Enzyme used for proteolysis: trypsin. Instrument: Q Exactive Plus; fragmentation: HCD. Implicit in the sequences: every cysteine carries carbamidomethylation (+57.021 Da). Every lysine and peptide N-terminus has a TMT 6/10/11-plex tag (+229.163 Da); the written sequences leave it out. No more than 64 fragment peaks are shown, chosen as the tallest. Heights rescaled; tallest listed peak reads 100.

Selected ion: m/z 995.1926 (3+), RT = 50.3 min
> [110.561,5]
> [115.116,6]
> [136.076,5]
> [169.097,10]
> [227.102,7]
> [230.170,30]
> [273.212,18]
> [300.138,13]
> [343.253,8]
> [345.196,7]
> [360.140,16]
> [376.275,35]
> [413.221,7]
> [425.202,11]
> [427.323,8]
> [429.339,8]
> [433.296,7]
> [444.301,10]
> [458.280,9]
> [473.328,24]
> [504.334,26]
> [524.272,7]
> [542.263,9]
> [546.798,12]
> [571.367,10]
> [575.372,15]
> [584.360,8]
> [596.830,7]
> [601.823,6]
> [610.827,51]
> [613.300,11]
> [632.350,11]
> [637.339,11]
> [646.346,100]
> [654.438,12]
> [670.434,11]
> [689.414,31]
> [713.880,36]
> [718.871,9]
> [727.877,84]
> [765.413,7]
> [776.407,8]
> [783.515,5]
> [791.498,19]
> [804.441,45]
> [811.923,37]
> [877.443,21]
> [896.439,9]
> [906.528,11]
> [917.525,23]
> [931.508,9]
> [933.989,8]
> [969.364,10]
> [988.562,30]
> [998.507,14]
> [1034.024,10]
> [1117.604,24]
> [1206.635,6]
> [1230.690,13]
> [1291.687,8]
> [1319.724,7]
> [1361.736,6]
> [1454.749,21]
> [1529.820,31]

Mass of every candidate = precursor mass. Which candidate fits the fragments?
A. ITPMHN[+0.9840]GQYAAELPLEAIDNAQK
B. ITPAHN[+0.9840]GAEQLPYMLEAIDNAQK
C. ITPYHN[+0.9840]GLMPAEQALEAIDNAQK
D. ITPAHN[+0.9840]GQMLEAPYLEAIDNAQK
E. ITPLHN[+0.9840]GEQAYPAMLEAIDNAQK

(E)
Matched b and y ion counts: 15 for A, 17 for B, 15 for C, 15 for D and 29 for E.

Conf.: 99%
Peak identities: 136.076 -> imm. Y, 169.097 -> internal PA, 230.170 -> tag ion, 300.138 -> internal PAM, 343.253 -> b1, 376.275 -> y1, 413.221 -> internal PAML, 444.301 -> b2, 504.334 -> y2, 542.263 -> internal PAMLE, 546.798 -> b8++, 575.372 -> y3, 601.823 -> b9-H2O++, 610.827 -> b9++, 613.300 -> internal PAMLEA, 637.339 -> b10-H2O++, 646.346 -> b10++, 654.438 -> b4, 689.414 -> y4, 718.871 -> b11-H2O++, 727.877 -> b11++, 765.413 -> y12++, 776.407 -> b12++, 791.498 -> b5, 804.441 -> y5, 811.923 -> b13++, 877.443 -> b14++, 906.528 -> b6, 917.525 -> y6, 933.989 -> b15++, 988.562 -> y7, 998.507 -> b16++, 1034.024 -> b17++, 1117.604 -> y8, 1230.690 -> y9, 1291.687 -> b10, 1361.736 -> y10, 1454.749 -> b11, 1529.820 -> y12